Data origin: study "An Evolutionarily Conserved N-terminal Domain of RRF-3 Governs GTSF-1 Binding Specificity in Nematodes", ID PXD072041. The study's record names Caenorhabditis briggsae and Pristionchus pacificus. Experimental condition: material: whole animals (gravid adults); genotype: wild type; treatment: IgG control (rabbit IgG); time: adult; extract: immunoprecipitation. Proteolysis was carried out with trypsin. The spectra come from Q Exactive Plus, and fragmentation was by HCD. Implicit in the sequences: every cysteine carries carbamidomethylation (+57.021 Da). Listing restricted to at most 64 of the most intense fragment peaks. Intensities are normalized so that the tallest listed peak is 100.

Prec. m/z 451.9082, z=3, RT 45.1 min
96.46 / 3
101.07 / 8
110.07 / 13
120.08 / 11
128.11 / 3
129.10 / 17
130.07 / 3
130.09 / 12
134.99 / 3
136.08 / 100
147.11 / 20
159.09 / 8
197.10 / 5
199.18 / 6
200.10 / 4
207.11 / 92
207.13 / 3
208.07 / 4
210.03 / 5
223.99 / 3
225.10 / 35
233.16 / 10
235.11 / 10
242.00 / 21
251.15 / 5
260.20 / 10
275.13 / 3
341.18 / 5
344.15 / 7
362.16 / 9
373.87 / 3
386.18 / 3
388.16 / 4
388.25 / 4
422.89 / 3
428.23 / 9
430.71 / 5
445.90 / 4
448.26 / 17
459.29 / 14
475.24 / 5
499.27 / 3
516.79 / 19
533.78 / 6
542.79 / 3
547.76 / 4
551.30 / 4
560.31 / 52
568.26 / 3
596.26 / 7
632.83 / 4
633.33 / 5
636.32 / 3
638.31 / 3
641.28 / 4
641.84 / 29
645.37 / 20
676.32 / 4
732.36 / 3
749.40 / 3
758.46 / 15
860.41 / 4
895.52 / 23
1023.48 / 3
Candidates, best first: {"AYSHHLWAQIK": 0.99}
Modifications: none; Calculated mass: 1352.6990 Da; Mass error: +2.8 ppm; Backbone bonds with an ion: 10 of 10
Peak identities:
96.46 / 3 = none
101.07 / 8 = imm(Q)
110.07 / 13 = imm(H)
120.08 / 11 = none
128.11 / 3 = none
129.10 / 17 = y1-H2O
130.07 / 3 = none
130.09 / 12 = y1-NH3
134.99 / 3 = none
136.08 / 100 = imm(Y)
147.11 / 20 = y1
159.09 / 8 = imm(W)
197.10 / 5 = int(SH-CO)
199.18 / 6 = none
200.10 / 4 = int(AQ)
207.11 / 92 = a2
207.13 / 3 = none
208.07 / 4 = none
210.03 / 5 = none
223.99 / 3 = none
225.10 / 35 = int(SH)
233.16 / 10 = none
235.11 / 10 = b2
242.00 / 21 = none
251.15 / 5 = int(HL)
260.20 / 10 = y2
275.13 / 3 = int(HH)
341.18 / 5 = none
344.15 / 7 = int(SHH-H2O)
362.16 / 9 = int(SHH)
373.87 / 3 = y9 3+
386.18 / 3 = int(WAQ)
388.16 / 4 = int(YSH)
388.25 / 4 = y3
422.89 / 3 = none
428.23 / 9 = y10 3+
430.71 / 5 = none
445.90 / 4 = parent-H2O 3+
448.26 / 17 = y7 2+
459.29 / 14 = y4
475.24 / 5 = int(SHHL)
499.27 / 3 = int(LWAQ)
516.79 / 19 = y8 2+
533.78 / 6 = none
542.79 / 3 = none
547.76 / 4 = b9 2+
551.30 / 4 = y9-H2O 2+
560.31 / 52 = y9 2+
568.26 / 3 = a5
596.26 / 7 = b5
632.83 / 4 = y10-H2O 2+
633.33 / 5 = y10-NH3 2+
636.32 / 3 = none
638.31 / 3 = none
641.28 / 4 = none
641.84 / 29 = y10 2+
645.37 / 20 = y5
676.32 / 4 = none
732.36 / 3 = none
749.40 / 3 = none
758.46 / 15 = y6
860.41 / 4 = none
895.52 / 23 = y7
1023.48 / 3 = none